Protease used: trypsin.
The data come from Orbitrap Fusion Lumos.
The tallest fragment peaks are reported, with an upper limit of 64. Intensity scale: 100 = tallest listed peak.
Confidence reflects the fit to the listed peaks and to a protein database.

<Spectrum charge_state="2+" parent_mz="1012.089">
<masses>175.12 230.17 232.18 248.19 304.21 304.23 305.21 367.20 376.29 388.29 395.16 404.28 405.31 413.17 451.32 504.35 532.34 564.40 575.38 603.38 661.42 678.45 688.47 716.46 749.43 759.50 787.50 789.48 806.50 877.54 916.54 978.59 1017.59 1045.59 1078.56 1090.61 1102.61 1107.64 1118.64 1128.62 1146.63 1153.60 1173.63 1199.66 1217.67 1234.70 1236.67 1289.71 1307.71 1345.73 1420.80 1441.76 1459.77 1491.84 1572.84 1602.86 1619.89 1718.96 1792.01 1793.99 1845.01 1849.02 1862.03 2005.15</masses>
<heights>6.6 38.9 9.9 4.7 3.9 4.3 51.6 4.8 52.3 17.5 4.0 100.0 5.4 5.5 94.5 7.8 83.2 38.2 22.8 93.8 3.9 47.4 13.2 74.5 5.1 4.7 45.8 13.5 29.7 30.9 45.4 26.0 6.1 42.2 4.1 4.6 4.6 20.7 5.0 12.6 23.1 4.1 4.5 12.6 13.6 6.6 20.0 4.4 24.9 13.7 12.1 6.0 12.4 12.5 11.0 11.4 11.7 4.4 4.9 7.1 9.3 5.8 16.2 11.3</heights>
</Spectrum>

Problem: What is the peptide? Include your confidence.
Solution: [+304.2071]-VQALAEETAQNLK[+304.2071]
Confidence: very strong

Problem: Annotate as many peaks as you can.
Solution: cleaved tag at 305.21, a1 at 376.29, b1 at 404.28, y1 at 451.32, a2 at 504.35, b2 at 532.34, y2 at 564.40, a3 at 575.38, b3 at 603.38, y3-NH3 at 661.42, y3 at 678.45, a4 at 688.47, b4 at 716.46, a5 at 759.50, b5 at 787.50, y4-NH3 at 789.48, y4 at 806.50, y5 at 877.54, b6 at 916.54, y6 at 978.59, a7 at 1017.59, b7 at 1045.59, y7-NH3 at 1090.61, y7 at 1107.64, a8 at 1118.64, b8-H2O at 1128.62, b8 at 1146.63, b9-H2O at 1199.66, b9 at 1217.67, y8 at 1236.67, y9-H2O at 1289.71, y9 at 1307.71, b10 at 1345.73, y10 at 1420.80, b11-H2O at 1441.76, b11 at 1459.77, y11 at 1491.84, y12-NH3 at 1602.86, y12 at 1619.89

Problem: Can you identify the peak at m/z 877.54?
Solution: The peak at m/z 877.54 belongs to y5, i.e. the last 5 residues (AQNLK), charge 1+.

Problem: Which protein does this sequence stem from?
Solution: Exocyst complex component 8 (Exoc8, Q6PGF7), residues 44 to 56.

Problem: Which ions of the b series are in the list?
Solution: b1, b2, b3, b4, b5, b6, b7, b8, b9, b10 and b11.

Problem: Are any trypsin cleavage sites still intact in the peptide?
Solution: None present.